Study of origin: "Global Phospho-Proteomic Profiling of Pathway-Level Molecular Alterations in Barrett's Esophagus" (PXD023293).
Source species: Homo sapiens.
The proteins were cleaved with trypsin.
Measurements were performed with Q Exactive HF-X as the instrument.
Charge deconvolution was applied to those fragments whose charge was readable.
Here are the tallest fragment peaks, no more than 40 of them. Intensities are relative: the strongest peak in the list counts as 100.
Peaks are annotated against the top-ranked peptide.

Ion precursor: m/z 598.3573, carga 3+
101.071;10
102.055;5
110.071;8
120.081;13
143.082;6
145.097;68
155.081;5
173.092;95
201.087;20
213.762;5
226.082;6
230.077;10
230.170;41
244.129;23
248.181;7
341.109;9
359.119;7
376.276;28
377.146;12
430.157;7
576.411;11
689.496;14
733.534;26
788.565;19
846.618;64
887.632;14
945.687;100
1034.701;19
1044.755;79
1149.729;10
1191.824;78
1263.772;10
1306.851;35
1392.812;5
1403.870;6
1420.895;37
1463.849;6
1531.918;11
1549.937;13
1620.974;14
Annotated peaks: 102.055 (E immonium), 120.081 (F immonium), 143.082 (int. AA), 145.097 (a2), 155.081 (b2-H2O), 173.092 (b2), 201.087 (int. AE), 230.077 (int. ND), 230.170 (whole tag), 244.129 (b3), 341.109 (int. END-H2O), 359.119 (int. END), 376.276 (y1), 377.146 (int. NDF), 430.157 (int. AEND), 733.534 (y2), 846.618 (y3), 945.687 (y4), 1044.755 (y5), 1191.824 (y6), 1306.851 (y7), 1403.870 (y8-NH3), 1420.895 (y8), 1531.918 (y9-H2O), 1549.937 (y9), 1620.974 (y10)
Sequences that fit: {"TAAENDFVVLK[+229.1629]K[+229.1629]": 0.99}
Modified residues: a TMT 6/10/11-plex tag on K11 and a TMT 6/10/11-plex tag on K12
Chemical formula: C76[13C]8H139N17[15N]2O23
Theoretical neutral mass: 1792.0500 Da
Precursor error: +0.0 ppm
Bond coverage: 10 of 11